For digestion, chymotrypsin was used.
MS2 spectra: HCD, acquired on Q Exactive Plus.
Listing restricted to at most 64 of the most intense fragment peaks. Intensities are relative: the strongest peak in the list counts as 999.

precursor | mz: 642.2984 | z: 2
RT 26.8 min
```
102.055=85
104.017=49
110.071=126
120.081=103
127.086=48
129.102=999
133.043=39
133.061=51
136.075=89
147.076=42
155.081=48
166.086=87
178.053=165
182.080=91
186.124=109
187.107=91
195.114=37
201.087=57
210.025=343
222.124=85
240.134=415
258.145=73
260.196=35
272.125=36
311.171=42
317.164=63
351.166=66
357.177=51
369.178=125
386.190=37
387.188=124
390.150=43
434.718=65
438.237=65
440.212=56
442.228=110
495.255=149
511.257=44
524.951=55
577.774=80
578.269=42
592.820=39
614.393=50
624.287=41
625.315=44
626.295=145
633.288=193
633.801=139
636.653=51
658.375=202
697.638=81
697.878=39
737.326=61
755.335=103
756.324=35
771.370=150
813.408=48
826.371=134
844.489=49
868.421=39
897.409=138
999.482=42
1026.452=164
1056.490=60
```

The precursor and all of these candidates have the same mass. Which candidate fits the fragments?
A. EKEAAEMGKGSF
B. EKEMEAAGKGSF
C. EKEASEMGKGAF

Pick A, EKEAAEMGKGSF. Totals of matched b and y ions: 11 for A, 8 for B and 7 for C.

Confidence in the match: 99%
Ion assignments: 102.055 [a1], 120.081 [immonium F], 166.086 [y1], 240.134 [b2-H2O], 258.145 [b2], 272.125 [int(EAA)], 317.164 [int(MGK)], 369.178 [b3-H2O], 387.188 [b3], 438.237 [y4], 440.212 [b4-H2O], 495.255 [y5], 511.257 [b5-H2O], 577.774 [y11^2], 626.295 [y6], 633.288 [parent-H2O^2], 737.326 [y7-H2O], 755.335 [y7], 826.371 [y8], 897.409 [y9], 1026.452 [y10]